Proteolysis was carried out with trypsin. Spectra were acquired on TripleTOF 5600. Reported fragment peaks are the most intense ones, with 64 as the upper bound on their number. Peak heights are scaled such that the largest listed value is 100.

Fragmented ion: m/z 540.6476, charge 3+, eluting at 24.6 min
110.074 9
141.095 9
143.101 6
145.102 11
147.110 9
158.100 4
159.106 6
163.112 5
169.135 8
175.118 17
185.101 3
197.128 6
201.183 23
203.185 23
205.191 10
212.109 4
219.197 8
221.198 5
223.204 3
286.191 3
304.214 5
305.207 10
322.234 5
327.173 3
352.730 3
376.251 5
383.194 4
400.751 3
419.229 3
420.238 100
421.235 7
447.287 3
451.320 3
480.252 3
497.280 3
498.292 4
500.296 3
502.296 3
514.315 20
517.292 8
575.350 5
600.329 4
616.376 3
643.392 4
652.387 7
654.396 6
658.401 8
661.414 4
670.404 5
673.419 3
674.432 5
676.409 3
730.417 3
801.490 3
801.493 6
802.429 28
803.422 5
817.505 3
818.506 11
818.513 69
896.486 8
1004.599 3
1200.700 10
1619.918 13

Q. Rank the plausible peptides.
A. [iTRAQ8plex]-DPVADPNK[iTRAQ8plex]R (99%)

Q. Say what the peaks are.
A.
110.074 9 ?
141.095 9 ?
143.101 6 ?
145.102 11 ?
147.110 9 ?
158.100 4 ?
159.106 6 ?
163.112 5 ?
169.135 8 int PV-CO
175.118 17 y1
185.101 3 ?
197.128 6 int PV
201.183 23 ?
203.185 23 ?
205.191 10 ?
212.109 4 ?
219.197 8 ?
221.198 5 ?
223.204 3 ?
286.191 3 ?
304.214 5 y2^2
305.207 10 ?
322.234 5 ?
327.173 3 ?
352.730 3 ?
376.251 5 ?
383.194 4 int PVAD
400.751 3 ?
419.229 3 ?
420.238 100 b1
421.235 7 ?
447.287 3 ?
451.320 3 ?
480.252 3 ?
497.280 3 ?
498.292 4 ?
500.296 3 ?
502.296 3 ?
514.315 20 ?
517.292 8 b2
575.350 5 ?
600.329 4 ?
616.376 3 ?
643.392 4 ?
652.387 7 ?
654.396 6 ?
658.401 8 ?
661.414 4 ?
670.404 5 ?
673.419 3 ?
674.432 5 ?
676.409 3 ?
730.417 3 ?
801.490 3 y4-NH3
801.493 6 ?
802.429 28 b5
803.422 5 ?
817.505 3 ?
818.506 11 ?
818.513 69 y4
896.486 8 ?
1004.599 3 y6
1200.700 10 y8
1619.918 13 ?

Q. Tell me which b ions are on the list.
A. b1, b2 and b5.

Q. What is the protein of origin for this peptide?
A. Nicotinamide phosphoribosyltransferase (NAMPT, P43490), residues 416 to 424.